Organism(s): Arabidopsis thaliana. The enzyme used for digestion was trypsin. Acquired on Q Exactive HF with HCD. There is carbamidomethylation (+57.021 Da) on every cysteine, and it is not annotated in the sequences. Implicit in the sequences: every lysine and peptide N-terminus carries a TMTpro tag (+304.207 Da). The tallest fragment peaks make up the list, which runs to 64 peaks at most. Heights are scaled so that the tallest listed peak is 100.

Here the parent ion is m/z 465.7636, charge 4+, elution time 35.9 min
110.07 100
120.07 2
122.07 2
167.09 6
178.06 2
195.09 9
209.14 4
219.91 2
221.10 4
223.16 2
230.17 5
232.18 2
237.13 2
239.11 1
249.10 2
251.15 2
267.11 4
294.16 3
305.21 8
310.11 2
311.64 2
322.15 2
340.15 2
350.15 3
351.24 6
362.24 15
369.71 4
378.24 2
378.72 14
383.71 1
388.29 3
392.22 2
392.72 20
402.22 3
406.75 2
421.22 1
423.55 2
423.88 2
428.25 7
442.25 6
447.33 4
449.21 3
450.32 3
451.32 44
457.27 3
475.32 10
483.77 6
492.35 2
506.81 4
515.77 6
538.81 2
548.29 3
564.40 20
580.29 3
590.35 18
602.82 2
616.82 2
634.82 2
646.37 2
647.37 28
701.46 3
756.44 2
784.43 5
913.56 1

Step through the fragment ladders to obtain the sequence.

Given a precursor m/z of 465.7636 and a charge of 4+, the neutral mass equals 1859.025 Da.

y ions read from the C-terminal end; the starting point is water plus a proton (19.018):
y1 451.32: +432.30 = K(+304.21)
y2 564.40: +113.08 = L/I
y3 701.46: +137.06 = H
Remainder from the last y ion to MH+: 1158.57 = a gap of unknown composition

b ions read from the N-terminal end; the starting point is a proton (1.007):
b1 362.24: +361.23 = G with the terminal +304.21
b2 475.32: +113.08 = L/I
b3 590.35: +115.03 = D
b4 647.37: +57.02 = G
b5 784.43: +137.06 = H

The complement of y 701.46 lies 375.15 from b 784.43: a gap of unknown composition

Reading, N- to C-terminus: GLDGH(375.15 Da)HLK (unresolved stretches are given as masses). L = Leu or Ile.

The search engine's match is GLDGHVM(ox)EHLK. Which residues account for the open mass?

375.15: VM(ox)E, 375.146 by calculation
Peptide mass: 1859.022 Da (calculated).

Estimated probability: 0.99
Explained peaks: immonium H at 110.07, int GH-CO at 167.09, int GH at 195.09, int HV-CO at 209.14, int HL-CO at 223.16, int HV at 237.13, int EH-CO at 239.11, int EH-H2O at 249.10, int HL at 251.15, int EH at 267.11, int GHV at 294.16, tag ion at 305.21, int DGH at 310.11, y3^2 at 351.24, b1 at 362.24, b5-H2O^2 at 383.71, b5^2 at 392.72, y4-H2O^2 at 406.75, b6^2 at 442.25, a2 at 447.33, y1 at 451.32, b2 at 475.32, y6-CH4SO^2 at 506.81, b7^2 at 515.77, y6^2 at 538.81, y2 at 564.40, b8^2 at 580.29, b3 at 590.35, b4 at 647.37, y3 at 701.46, a5 at 756.44, b5 at 784.43